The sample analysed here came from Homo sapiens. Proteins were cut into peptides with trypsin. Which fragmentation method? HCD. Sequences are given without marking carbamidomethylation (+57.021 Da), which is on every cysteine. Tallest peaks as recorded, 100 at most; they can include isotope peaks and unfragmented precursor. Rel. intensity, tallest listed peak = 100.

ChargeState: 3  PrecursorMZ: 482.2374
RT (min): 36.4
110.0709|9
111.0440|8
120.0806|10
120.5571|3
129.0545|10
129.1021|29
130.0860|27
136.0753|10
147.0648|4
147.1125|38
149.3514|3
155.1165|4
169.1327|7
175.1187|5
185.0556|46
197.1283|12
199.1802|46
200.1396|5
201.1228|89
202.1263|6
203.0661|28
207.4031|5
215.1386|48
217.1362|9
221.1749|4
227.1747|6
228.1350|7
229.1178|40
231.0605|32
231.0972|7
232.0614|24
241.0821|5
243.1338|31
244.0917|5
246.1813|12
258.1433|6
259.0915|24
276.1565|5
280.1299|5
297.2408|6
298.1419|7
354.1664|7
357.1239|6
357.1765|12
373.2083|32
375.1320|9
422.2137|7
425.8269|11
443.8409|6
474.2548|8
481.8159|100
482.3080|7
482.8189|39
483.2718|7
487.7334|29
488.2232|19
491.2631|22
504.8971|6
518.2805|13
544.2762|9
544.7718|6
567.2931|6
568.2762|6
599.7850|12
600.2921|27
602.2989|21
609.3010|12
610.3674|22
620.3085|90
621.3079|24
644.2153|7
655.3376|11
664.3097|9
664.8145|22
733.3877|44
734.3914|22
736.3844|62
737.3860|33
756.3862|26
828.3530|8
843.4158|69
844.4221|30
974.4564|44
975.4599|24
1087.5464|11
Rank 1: VQ(deam)ELMSTHELEK - 98%
Modified residues: deamidation on Q2
Chemical formula: C61H101N15O23S
Monoisotopic mass: 1443.6915 Da
Mass error: -0.8 ppm
Share of listed intensity explained: 32%
Protein: Microtubule-associated tumor suppressor candidate 2 (MTUS2, Q5JR59)
Species: Homo sapiens
Measured neutral mass: 1443.690 Da
Peak labels:
110.0709: immonium H
129.1021: y1-H2O
130.0860: y1-NH3
147.1125: y1
201.1228: a2
202.1263: a2 isotope
229.1178: b2
258.1433: y2-H2O
276.1565: y2
422.2137: y7²⁺
487.7334: y8²⁺
518.2805: y4
544.2762: y9²⁺
599.7850: y10-H2O²⁺
655.3376: y5
664.3097: y11-H2O²⁺
756.3862: y6
843.4158: y7
844.4221: y7 isotope
974.4564: y8
975.4599: y8 isotope
1087.5464: y9